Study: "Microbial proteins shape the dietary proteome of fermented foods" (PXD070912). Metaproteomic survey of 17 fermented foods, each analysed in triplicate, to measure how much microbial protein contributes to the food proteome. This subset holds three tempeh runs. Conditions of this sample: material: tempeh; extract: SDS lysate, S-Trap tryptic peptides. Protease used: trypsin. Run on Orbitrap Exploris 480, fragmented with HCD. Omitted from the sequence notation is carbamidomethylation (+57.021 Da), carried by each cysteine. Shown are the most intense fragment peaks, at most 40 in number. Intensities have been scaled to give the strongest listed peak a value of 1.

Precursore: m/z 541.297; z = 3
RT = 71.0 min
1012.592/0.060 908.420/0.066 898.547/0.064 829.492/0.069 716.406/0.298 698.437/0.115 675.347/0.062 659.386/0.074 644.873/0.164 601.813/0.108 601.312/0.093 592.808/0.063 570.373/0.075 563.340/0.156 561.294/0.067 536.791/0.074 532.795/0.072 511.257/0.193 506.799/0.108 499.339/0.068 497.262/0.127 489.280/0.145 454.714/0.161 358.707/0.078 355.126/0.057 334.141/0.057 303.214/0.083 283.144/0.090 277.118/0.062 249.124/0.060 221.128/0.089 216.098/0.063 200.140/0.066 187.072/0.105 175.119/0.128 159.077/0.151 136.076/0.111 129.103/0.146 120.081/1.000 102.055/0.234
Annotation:
m/z 175.119: y1
m/z 303.214: y2
m/z 499.339: y4
m/z 570.373: y5
m/z 698.437: y6
m/z 898.547: y8
m/z 1012.592: y9
m/z 506.799: y9++
m/z 563.340: y10++
m/z 644.873: y11++
m/z 187.072: b2
m/z 334.141: b3
m/z 159.077: a2
m/z 120.081: imm F
m/z 136.076: imm Y
Likeliest peptide: DAFYLNSLQAPVKR
How sure: 0.99
Calculated mass: 1620.8624 Da
Intensity explained: 48%
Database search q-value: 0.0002
Precursor neutral mass: 1620.869 Da
Residues the ladder does not order: D1-A2, S7-L8, P11-V12
Looks chimeric with: TNKPHESNIVETFEENLGGIGEKR, 5+, precursor 540.48. Ions: b2 216.098, y4 489.280, y6 659.386, y7 716.406, y8 829.492, b8 908.420